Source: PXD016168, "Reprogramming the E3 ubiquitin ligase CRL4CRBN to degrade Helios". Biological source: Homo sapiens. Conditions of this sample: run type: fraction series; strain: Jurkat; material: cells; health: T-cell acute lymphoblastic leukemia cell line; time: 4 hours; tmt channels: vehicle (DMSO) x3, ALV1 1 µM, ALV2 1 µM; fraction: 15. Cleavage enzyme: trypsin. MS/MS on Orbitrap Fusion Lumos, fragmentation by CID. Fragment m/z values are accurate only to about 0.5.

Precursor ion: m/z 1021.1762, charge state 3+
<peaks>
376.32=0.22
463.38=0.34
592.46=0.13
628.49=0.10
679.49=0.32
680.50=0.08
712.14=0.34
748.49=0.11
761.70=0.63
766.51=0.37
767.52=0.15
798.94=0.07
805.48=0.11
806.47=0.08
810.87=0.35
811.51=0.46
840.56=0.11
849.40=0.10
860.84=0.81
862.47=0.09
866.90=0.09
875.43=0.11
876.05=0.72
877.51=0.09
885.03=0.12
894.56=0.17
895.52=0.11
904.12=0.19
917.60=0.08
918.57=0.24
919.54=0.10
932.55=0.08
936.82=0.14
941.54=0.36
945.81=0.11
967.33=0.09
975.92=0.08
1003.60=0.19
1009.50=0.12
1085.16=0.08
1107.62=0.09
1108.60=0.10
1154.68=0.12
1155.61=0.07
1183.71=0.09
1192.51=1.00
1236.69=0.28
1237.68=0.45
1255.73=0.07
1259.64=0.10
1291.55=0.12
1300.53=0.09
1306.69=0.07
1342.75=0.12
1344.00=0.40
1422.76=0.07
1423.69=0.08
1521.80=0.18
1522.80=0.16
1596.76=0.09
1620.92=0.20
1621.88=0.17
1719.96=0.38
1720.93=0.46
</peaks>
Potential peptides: not identified
Observed mass: 3060.507 Da